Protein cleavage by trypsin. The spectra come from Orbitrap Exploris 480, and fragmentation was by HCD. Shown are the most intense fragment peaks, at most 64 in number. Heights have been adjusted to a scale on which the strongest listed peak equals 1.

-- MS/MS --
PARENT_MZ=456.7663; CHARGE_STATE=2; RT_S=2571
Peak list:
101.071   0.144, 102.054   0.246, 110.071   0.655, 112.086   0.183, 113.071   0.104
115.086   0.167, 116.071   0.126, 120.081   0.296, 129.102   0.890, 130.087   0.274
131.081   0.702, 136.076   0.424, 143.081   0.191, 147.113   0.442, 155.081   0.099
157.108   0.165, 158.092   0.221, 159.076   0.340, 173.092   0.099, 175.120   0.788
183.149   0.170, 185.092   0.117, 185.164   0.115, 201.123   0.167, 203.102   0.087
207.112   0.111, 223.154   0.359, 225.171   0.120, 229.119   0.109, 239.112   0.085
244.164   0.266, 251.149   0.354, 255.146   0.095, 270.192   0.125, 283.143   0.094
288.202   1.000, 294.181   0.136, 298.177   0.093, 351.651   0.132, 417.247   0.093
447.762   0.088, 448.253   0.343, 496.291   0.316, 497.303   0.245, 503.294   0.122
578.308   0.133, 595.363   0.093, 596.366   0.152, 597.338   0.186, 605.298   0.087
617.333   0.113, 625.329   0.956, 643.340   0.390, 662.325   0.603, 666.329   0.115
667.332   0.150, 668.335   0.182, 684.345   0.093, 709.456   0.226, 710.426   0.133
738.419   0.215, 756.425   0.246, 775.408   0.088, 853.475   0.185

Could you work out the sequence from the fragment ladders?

Neutral mass 911.518 Da (precursor m/z 456.7663, 2+).

Reading the y ions from the C-terminus, with water plus a proton (19.018) as the start:
y1 175.120: +156.102 = R
y2 288.202: +113.082 = L/I
y3 417.247: +129.045 = E
y5 643.340: +226.093 = a gap consistent with E + P
y6 756.425: +113.085 = L/I
The last y ion falls 156.10 short of MH+, which corresponds to R

b ladder from the N-terminus, baseline proton = 1.007:
b2 270.192: +269.185 = a gap consistent with L/I + R
b4 496.291: +226.099 = a gap consistent with E + P
b5 625.329: +129.038 = E
b6 738.419: +113.090 = L/I
Step from the final b ion to the whole peptide (MH+ - H2O): 156.10 = R

That gives RL[gap 226.099]ELR; these steps do not settle the rest. Each L may be isoleucine.

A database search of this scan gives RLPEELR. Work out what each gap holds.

226.099 Da is PE, whose residues add up to 226.095.
The whole peptide comes to 911.519 Da, against 911.518 measured.

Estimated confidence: confident
Interpreted peaks:
175.120: y1 +R
288.202: y2 +L
417.247: y3 +E
643.340: y5 +PE
756.425: y6 +L
270.192: b2 +RL
496.291: b4 +PE
625.329: b5 +E
738.419: b6 +L
157.108: y1-H2O
158.092: y1-NH3
597.338: a5
447.762: prec-H2O^2
448.253: prec-NH3^2
102.054: imm. E
112.086: imm. R-NH3